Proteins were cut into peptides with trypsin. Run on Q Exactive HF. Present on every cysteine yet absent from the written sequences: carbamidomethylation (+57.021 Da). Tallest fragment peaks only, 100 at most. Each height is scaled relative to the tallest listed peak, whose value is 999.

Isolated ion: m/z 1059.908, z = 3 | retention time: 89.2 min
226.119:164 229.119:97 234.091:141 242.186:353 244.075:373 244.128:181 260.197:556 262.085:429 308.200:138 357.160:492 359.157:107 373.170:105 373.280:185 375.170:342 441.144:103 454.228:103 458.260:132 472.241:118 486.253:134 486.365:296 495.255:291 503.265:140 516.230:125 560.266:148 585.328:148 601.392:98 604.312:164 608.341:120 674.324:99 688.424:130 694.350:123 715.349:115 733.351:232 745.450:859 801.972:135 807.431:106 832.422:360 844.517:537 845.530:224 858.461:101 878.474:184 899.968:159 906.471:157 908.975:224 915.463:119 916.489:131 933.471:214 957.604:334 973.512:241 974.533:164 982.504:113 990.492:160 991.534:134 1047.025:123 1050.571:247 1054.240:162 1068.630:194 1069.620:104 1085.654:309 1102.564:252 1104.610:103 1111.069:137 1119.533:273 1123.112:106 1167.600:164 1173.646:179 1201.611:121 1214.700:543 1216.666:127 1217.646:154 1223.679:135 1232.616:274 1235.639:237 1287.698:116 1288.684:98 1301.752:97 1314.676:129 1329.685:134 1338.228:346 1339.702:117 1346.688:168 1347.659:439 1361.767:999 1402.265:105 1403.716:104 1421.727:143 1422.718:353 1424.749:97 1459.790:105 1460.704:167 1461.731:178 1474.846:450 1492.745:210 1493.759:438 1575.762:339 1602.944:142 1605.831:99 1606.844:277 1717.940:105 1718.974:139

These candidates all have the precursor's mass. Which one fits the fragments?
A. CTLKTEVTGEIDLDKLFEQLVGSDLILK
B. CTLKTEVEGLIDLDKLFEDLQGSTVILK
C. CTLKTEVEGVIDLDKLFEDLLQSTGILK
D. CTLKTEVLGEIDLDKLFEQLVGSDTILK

Chosen: A (CTLKTEVTGEIDLDKLFEQLVGSDLILK).

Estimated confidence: 99%
Annotation:
  260.197 y2
  373.280 y3
  486.365 y4
  601.392 y5
  688.424 y6
  745.450 y7
  844.517 y8
  957.604 y9
  1085.654 y10
  1214.700 y11
  1361.767 y12
  1474.846 y13
  1602.944 y14
  801.972 y14++
  1123.112 y20++
  1173.646 y21++
  1287.698 y23++
  1338.228 y24++
  1402.265 y25++
  262.085 b2
  375.170 b3
  503.265 b4
  604.312 b5
  733.351 b6
  832.422 b7
  933.471 b8
  990.492 b9
  1119.533 b10
  560.266 b10++
  1232.616 b11
  1347.659 b12
  674.324 b12++
  1575.762 b14
  908.975 b16++
  982.504 b17++
  1047.025 b18++
  1111.069 b19++
  1167.600 b20++
  1346.688 b24++
  242.186 y2-H2O
  1068.630 y10-NH3
  244.075 b2-H2O
  357.160 b3-H2O
  715.349 b6-H2O
  915.463 b8-H2O
  899.968 b16-H2O++
  973.512 b17-H2O++
  234.091 a2
  1054.240 prec-NH3+++
  229.119 EV internal
  244.128 DK internal
  359.157 VGSD internal
  373.170 GSDL internal
  458.260 KTEV internal
  472.241 DLDK internal